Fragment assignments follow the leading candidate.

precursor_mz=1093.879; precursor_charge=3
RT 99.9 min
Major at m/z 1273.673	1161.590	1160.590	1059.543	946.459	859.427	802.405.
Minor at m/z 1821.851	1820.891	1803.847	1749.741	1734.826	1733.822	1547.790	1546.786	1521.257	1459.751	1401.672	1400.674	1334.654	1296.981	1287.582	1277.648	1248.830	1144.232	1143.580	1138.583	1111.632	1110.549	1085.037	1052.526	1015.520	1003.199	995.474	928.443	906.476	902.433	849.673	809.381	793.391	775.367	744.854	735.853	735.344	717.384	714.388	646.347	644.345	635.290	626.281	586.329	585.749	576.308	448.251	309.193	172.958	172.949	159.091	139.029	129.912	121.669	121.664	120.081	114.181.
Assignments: 448.251 [y4] | 576.308 [y5] | 802.405 [y7] | 859.427 [y8] | 946.459 [y9] | 1059.543 [y10] | 1160.590 [y11] | 1273.673 [y12] | 1459.751 [y13] | 1546.786 [y14] | 1287.582 [b12] | 1400.674 [b13] | 1733.822 [b16] | 928.443 [y9-H2O] | 585.749 [b11-H2O++] | 635.290 [b12-H2O++] | 735.344 [b14-H2O++] | 1803.847 [b17-NH3] | 120.081 [immonium F] | 159.091 [immonium W] | 735.853 [b14-H2O++ M+1] | 1161.590 [y11 M+1] | 1401.672 [b13 M+1] | 1547.790 [y14 M+1] | 1734.826 [b16 M+1]
Sequences that fit:
1. EETPSNRGESTVLSFVSWLTLSGPEQSSVR	probable
Elemental formula: C141H223N39O51
Theoretical neutral mass: 3278.6055 Da
Matched intensity: 64%
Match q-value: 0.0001
From protein: Golgi-specific brefeldin A-resistance guanine nucleotide exchange factor 1 (GBF1, Q92538)
Location: 1066-1095
Species: Homo sapiens

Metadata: The sample was taken from Homo sapiens. The study asks how the lysosomal protein TMEM55B coordinates cellular responses to oxidative stress. GFP-tagged TMEM55B (wild type or the PPXY-motif mutant P66A) was immunoprecipitated from U2OS cells treated with or without sodium arsenite, and the interactors and ubiquitination sites of TMEM55B were identified by mass spectrometry. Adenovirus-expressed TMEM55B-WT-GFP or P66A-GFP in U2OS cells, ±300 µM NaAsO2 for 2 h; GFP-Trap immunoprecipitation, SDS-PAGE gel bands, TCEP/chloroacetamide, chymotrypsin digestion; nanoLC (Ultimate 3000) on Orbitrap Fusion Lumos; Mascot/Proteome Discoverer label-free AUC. Sample details: strain: U2OS; material: cells; genotype: overexpression of TMEM55B-GFP; extract: GFP immunoprecipitation, gel bands. The spectra come from Orbitrap Fusion Lumos, and fragmentation was by HCD.